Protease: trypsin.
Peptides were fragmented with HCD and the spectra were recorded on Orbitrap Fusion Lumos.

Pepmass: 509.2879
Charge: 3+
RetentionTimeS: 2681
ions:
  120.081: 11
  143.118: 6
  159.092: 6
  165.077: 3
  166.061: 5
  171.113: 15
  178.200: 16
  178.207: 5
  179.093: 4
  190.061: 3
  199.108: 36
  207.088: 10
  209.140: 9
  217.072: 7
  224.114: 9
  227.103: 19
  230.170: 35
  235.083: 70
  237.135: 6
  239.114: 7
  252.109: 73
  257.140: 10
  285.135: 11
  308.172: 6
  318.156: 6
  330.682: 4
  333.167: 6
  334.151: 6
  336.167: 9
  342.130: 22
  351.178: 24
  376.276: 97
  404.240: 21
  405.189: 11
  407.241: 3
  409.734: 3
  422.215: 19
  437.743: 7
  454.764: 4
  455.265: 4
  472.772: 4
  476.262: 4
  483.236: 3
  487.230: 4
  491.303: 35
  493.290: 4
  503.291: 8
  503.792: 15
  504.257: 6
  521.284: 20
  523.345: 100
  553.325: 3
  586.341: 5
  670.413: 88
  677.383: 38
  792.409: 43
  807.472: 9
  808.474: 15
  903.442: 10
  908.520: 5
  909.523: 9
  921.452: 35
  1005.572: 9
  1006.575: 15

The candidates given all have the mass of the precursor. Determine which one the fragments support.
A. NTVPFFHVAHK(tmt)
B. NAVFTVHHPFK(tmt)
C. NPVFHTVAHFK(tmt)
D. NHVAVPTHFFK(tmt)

Answer: D (NHVAVPTHFFK(tmt)). b and y ions with a match: 2 for A, 2 for B, 2 for C and 13 for D.

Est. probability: 0.99
Assigned peaks: [(523.345, "y2"), (376.276, "y1"), (670.413, "y3"), (252.109, "b2"), (235.083, "b2-NH3"), (199.108, "int. PT"), (230.170, "intact tag"), (351.178, "b3"), (404.240, "y4²⁺"), (521.284, "b5"), (422.215, "b4"), (171.113, "int. VA"), (285.135, "int. HF"), (120.081, "immonium F"), (405.189, "b4-NH3"), (257.140, "int. HF-CO"), (1005.572, "y6"), (336.167, "int. PTH"), (224.114, "a2"), (807.472, "y4"), (209.140, "int. HV-CO"), (503.291, "y6²⁺"), (239.114, "int. TH"), (308.172, "int. HVA"), (504.257, "b5-NH3"), (334.151, "b3-NH3"), (237.135, "int. HV"), (318.156, "int. PTH-H2O"), (333.167, "b3-H2O"), (143.118, "int. VA-CO"), (908.520, "y5"), (455.265, "y5²⁺ 13C"), (454.764, "y5²⁺"), (493.290, "a5"), (407.241, "int. HVAV"), (483.236, "int. PTHF")]